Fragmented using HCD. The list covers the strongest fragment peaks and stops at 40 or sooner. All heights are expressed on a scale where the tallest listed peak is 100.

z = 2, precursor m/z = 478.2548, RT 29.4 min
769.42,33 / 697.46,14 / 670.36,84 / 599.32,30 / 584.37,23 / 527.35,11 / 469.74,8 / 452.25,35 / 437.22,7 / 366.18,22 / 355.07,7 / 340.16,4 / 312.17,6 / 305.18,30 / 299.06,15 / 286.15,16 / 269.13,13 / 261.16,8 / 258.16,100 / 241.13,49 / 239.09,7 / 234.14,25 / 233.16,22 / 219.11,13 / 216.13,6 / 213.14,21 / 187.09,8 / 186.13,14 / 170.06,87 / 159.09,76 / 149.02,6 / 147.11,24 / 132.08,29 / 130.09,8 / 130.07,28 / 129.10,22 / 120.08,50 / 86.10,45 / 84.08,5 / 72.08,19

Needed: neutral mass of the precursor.
First m/z − 1.00728, then × 2: 954.495 Da.

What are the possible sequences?
- WVAFFASK, firm, 99%

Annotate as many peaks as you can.
y1: 147.11
y2: 234.14
y3: 305.18
y4: 452.25
y5: 599.32
y6: 670.36
y7: 769.42
b2: 286.15
y1-H2O: 129.10
y1-NH3: 130.09
y2-H2O: 216.13
a2: 258.16
p-NH3++: 469.74
internal-AF: 219.11
internal-AFF: 366.18
internal-AFFA: 437.22
imm(V): 72.08
imm(K-NH3): 84.08
imm(F): 120.08
imm(W): 159.09

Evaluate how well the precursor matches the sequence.
Since the calculated m/z is 478.2554, the error works out to -1.4 ppm.

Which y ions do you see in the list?
y1, y2, y3, y4, y5, y6 and y7.